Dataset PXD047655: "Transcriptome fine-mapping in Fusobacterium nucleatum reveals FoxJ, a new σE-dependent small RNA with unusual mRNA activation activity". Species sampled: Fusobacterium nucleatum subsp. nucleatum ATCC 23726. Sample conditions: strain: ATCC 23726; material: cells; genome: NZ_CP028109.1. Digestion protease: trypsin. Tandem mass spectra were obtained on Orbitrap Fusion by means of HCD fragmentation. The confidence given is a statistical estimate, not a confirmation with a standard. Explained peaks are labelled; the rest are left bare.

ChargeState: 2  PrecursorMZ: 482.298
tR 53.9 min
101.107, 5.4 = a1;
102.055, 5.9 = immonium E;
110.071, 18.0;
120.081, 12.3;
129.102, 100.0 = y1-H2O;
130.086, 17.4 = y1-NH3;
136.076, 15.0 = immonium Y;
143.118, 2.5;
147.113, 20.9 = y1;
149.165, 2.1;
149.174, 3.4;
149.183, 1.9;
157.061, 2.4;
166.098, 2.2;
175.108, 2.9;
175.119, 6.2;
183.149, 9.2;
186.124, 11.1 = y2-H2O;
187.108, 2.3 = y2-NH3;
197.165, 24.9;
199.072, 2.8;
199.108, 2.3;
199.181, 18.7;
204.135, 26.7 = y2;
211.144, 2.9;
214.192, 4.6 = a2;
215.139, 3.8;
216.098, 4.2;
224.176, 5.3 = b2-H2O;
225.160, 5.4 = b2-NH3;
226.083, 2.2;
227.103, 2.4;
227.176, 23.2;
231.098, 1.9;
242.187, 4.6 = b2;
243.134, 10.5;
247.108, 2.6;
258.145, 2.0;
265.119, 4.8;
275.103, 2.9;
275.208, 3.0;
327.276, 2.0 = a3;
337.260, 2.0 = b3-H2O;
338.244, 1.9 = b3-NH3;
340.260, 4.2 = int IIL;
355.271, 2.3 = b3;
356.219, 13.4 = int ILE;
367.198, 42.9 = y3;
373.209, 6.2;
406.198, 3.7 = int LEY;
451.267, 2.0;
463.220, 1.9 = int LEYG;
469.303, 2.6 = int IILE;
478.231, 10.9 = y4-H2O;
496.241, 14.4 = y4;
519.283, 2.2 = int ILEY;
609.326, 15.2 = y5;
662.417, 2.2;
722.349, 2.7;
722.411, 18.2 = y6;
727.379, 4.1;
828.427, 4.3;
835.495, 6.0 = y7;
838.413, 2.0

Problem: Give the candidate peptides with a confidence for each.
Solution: KIILEYGK
Probability: 99%

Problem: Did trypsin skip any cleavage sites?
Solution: 1 skipped, after K1.

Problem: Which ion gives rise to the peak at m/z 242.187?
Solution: That peak, m/z 242.187, is b2: the first 2 residues (KI), charge 1+.